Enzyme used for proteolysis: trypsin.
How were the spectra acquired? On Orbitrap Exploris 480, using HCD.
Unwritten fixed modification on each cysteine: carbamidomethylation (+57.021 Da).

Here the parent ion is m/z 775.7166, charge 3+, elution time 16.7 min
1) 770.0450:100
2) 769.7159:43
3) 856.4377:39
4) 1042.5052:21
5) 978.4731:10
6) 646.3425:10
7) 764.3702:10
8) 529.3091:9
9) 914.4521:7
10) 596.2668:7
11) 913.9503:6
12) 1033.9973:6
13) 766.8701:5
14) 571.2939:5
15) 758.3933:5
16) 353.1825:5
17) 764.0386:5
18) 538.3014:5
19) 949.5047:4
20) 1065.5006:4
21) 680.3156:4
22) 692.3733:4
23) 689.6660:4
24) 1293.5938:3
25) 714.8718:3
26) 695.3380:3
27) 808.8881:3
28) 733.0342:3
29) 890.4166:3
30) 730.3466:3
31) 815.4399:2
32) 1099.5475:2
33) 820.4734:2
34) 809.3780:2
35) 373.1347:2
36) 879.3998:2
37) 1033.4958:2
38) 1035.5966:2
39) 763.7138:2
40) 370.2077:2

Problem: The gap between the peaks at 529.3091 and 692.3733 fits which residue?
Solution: It works out to 163.0642, which fits tyrosine (Y) (residue mass 163.0633).

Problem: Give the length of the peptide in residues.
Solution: It contains 19 residues.

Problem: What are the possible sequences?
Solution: QIQEDPWHRADEKYPVGTR (99%)

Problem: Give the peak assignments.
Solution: b3-NH3 = 353.1825, b3 = 370.2077, internal QED = 373.1347, y5 = 529.3091, b5-H2O = 596.2668, y11++ = 646.3425, y6 = 692.3733, y17+++ = 695.3380, y12++ = 714.8718, y18+++ = 733.0342, p-H2O+++ = 769.7159, p-NH3+++ = 770.0450, y7 = 820.4734, y14++ = 856.4377, b7-H2O = 879.3998, b14-NH3++ = 890.4166, y15++ = 913.9503, y15++ isotope = 914.4521, y8 = 949.5047, y16++ = 978.4731, y17-H2O++ = 1033.4958, y17-NH3++ = 1033.9973, y17++ = 1042.5052